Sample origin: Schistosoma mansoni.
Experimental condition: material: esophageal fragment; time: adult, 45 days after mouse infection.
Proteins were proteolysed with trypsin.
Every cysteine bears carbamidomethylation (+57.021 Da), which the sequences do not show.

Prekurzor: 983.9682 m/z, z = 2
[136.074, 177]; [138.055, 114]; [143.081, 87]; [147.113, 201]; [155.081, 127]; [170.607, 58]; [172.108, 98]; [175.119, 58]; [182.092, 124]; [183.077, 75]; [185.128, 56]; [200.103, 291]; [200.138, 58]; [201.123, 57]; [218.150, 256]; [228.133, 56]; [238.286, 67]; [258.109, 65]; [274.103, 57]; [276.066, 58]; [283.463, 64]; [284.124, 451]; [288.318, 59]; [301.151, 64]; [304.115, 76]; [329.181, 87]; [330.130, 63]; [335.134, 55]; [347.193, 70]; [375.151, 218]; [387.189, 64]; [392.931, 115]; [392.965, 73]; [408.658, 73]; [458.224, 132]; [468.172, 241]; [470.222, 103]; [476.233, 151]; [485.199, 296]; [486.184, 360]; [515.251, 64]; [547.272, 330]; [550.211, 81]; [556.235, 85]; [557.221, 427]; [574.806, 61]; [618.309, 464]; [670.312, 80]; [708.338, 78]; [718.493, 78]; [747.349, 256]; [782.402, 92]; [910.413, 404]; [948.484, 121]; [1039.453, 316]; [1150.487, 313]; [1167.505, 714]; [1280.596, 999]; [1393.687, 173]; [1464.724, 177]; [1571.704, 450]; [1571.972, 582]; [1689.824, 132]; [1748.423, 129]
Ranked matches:
  QATSDALIQEYEAAEEAK (firm, 99%)
PTMs: none
Molecular formula: C83H131N21O34
Matched intensity: 74%
Bond coverage: 15 of 17
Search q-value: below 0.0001
Annotated peaks: 1280.596 = y11 | 1167.505 = y10 | 618.309 = y6 | 284.124 = b3-NH3 | 557.221 = b6-NH3 | 910.413 = y8 | 486.184 = b5-NH3 | 547.272 = y5 | 1039.453 = y9 | 1150.487 = y10-NH3 | 485.199 = b5-H2O | 200.103 = b2 | 747.349 = y7 | 218.150 = y2 | 375.151 = int(ATSD) | 147.113 = y1 | 136.074 = imm. Y | 1464.724 = y13 | 1393.687 = y12 | 476.233 = y4 | 458.224 = y4-H2O | 182.092 = b2-H2O | 172.108 = a2 | 782.402 = b8-H2O | 329.181 = y3-H2O | 143.081 = int(AA) | 556.235 = b6-H2O | 550.211 = int(QEYE) | 670.312 = b7-NH3 | 304.115 = int(TSD) | 183.077 = b2-NH3 | 347.193 = y3 | 258.109 = int(QE) | 387.189 = int(SDAL) | 301.151 = b3 | 330.130 = int(AEE) | 200.138 = y2-H2O | 201.123 = y2-NH3 | 274.103 = int(SDA) | 185.128 = int(AL)